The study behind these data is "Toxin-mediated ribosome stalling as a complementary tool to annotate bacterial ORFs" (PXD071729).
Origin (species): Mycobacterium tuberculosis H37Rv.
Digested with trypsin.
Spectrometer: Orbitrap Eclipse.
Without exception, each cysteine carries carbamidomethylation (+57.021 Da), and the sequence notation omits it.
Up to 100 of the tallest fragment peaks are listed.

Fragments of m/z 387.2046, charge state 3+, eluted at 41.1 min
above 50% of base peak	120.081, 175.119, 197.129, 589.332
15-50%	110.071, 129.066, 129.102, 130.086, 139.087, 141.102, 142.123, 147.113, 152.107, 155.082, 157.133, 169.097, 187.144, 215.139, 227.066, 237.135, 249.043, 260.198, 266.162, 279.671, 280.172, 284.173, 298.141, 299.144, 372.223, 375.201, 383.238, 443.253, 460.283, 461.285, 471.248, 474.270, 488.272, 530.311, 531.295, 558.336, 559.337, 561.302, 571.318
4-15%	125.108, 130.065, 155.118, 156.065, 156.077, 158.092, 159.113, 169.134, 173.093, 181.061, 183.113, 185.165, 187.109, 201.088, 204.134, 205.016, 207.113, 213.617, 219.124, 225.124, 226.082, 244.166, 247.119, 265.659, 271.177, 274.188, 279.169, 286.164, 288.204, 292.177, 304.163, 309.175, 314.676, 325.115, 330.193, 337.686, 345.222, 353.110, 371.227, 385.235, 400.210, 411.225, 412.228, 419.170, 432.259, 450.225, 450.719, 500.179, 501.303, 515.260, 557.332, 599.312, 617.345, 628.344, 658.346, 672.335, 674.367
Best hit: RGWAQSVAER
Conf.: probable, 90%
Not ruled out: none
Modified residues: none
Formula: C49H78N18O15
Error: +2.2 ppm
Explained intensity: 14%
Backbone bonds with an ion: 7 of 9
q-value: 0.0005
Taxon: Mycobacterium tuberculosis
Order not shown by the fragments: R1-W3
Identified fragments: 158.092 y1-NH3 | 175.119 y1 | 304.163 y2 | 375.201 y3 | 400.210 b3 | 443.253 a4 | 471.248 b4 | 474.270 y4 | 561.302 y5 | 599.312 b5 | 672.335 y6-NH3